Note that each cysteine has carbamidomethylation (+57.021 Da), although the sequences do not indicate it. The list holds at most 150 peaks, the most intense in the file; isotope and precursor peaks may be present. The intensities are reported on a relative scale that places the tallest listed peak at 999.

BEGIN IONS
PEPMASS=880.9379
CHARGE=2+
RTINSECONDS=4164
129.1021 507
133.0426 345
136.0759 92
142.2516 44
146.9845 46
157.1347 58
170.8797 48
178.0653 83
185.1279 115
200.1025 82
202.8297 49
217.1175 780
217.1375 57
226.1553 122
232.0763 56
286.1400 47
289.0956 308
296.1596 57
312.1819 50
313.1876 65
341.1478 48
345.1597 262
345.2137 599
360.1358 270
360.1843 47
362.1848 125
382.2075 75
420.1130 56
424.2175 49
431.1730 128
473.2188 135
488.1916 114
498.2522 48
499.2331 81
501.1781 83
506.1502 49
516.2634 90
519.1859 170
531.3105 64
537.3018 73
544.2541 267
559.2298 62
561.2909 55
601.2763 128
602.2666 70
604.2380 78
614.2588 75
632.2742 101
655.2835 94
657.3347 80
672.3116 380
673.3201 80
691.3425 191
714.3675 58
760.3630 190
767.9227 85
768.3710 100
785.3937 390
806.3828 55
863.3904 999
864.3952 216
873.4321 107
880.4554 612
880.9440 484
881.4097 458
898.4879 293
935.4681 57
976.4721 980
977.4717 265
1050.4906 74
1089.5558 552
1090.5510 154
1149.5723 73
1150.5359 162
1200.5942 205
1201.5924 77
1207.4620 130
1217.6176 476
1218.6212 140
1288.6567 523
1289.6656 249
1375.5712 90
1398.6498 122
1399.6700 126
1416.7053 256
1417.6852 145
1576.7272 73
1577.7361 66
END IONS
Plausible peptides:
1. LACQAQILGDCSVKPT - confident
Theoretical neutral mass: 1759.8597 Da | Precursor error: +0.9 ppm | Intensity explained: 65% | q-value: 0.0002 | Protein match: 2Fe-2S iron-sulfur cluster binding domain-containing protein (JAZ07_01795, A0A9E4K9P2) | Protein positions: 79-94 | Measured neutral mass: 1759.861 Da
Peak identities: C(cam) immonium (133.0426), a(2) (157.1347), b(2) (185.1279), internal-QA (200.1025), y(2) (217.1175), internal-KP (226.1553), internal-AC (232.0763), internal-LGD (286.1400), internal-CQ (289.0956), internal-AQI (313.1876), b(3) (345.1597), y(3) (345.2137), internal-ACQA (431.1730), b(4) (473.2188), internal-CQAQ (488.1916), y(5) (531.3105), b(5) (544.2541), b(6)-NH3 (655.2835), b(6) (672.3116), b(6) 13C (673.3201), y(6) (691.3425), b(7)-NH3 (768.3710), b(7) (785.3937), y(8) (863.3904), y(8) 13C (864.3952), b(8) (898.4879), y(9) (976.4721), y(9) 13C (977.4717), y(10) (1089.5558), y(10) 13C (1090.5510), y(11)-NH3 (1200.5942), y(11)-NH3 13C (1201.5924), y(11) (1217.6176), y(11) 13C (1218.6212), y(12) (1288.6567), y(12) 13C (1289.6656), b(13)-H2O (1398.6498), y(13)-NH3 (1399.6700), y(13) (1416.7053), y(14) (1576.7272), y(14) 13C (1577.7361)

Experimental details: Conditions of this sample: organism: Loripes orbiculatus with symbionts (Candidatus Thiodiazotropha taylori, Shewanella sp.); material: gill tissue; setting: intertidal seagrass sediment. Digestion was done with trypsin. The measurements used Q Exactive HF as the mass spectrometer and HCD for fragmentation.